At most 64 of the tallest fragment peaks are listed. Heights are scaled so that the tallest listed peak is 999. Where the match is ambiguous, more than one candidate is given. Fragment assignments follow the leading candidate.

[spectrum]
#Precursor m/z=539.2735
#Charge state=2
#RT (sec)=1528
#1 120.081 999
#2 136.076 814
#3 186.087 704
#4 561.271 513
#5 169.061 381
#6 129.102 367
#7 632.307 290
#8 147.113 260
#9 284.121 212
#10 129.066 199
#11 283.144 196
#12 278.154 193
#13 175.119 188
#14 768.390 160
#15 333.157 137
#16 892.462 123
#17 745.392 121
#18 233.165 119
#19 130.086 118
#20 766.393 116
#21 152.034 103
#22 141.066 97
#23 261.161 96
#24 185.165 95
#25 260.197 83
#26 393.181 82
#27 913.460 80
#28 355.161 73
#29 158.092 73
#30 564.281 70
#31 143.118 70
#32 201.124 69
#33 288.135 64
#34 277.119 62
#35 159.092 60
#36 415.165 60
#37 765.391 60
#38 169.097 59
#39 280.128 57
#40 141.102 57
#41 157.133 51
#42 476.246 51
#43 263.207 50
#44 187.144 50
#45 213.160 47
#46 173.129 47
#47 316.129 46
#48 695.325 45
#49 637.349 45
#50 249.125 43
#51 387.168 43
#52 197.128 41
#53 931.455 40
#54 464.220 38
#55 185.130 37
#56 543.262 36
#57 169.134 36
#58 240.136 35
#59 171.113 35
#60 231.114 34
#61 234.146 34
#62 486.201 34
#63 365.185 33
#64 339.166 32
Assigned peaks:
- y(1) +K, 147.113
- y(2) +M, 278.154
- y(3) +D, 393.181
- y(4) +A, 464.220
- y(5) +P, 561.271
- y(6) +A, 632.307
- y(7) +L, 745.392
- y(8) +F, 892.462
- b(2) +GQ, 186.087
- b(3) +F, 333.157
- y(1)-H2O, 129.102
- y(1)-NH3, 130.086
- y(5)-H2O, 543.262
- b(2)-NH3, 169.061
- b(3)-NH3, 316.129
- a(2), 158.092
- AP-CO internal, 141.102
- LA-CO internal, 157.133
- AP internal, 169.097
- LA internal, 185.130
- FL-CO internal, 233.165
- APA internal, 240.136
- FL internal, 261.161
- APAD internal, 355.161
- PADM internal, 415.165
- F immonium, 120.081
Suggested sequence: GQFLAPADMK
P(correct): 0.99
Mods: none | Monoisotopic mass: 1076.5325 Da | Precursor mass error: -0.0 ppm | Share of listed intensity explained: 59% | Bond coverage: 8 of 9 | Neutral mass: 1076.532 Da | Order not fixed by the main ion series: G1-Q2

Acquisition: Proteins were cut into peptides with trypsin. Instrument and fragmentation method: Q Exactive HF, HCD.